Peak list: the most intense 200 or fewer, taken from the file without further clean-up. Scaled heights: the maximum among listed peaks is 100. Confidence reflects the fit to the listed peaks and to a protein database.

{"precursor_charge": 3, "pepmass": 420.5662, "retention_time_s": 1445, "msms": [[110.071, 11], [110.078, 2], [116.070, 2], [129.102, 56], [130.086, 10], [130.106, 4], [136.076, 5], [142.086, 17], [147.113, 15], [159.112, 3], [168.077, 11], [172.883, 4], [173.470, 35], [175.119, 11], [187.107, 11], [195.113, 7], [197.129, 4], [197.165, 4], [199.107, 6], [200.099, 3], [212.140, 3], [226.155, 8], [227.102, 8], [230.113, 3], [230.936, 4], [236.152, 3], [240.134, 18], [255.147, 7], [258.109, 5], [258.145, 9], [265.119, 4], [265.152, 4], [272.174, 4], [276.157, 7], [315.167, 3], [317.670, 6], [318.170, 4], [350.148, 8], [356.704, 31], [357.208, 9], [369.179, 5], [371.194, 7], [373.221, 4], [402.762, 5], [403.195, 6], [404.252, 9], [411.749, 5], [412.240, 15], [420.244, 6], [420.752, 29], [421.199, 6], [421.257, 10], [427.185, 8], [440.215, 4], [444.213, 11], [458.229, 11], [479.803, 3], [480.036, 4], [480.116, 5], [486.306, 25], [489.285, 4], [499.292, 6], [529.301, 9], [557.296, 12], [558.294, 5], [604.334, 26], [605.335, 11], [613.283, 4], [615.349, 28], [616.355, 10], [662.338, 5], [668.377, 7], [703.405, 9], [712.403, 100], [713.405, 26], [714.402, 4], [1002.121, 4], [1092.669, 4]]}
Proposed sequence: K(+58.01)QEIVAEKEK
Estimated probability: 70%
Matched peaks: y_1-H2O at 129.10 | y_1-NH3 at 130.09 | y_1-H2O iso1 at 130.11 | y_1 at 147.11 | a_1 at 159.11 | y_2-H2O at 258.15 | y_2 at 276.16 | b_2 at 315.17 | y_3 at 404.25 | b_3-NH3 at 427.19 | b_3 at 444.21 | a_4 at 529.30 | b_4 at 557.30 | y_5 at 604.33 | y_5 iso1 at 605.34 | y_6 at 703.41

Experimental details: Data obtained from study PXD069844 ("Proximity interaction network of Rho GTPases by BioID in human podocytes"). Organism: Homo sapiens. For digestion, trypsin was used. Instrument = Orbitrap Fusion.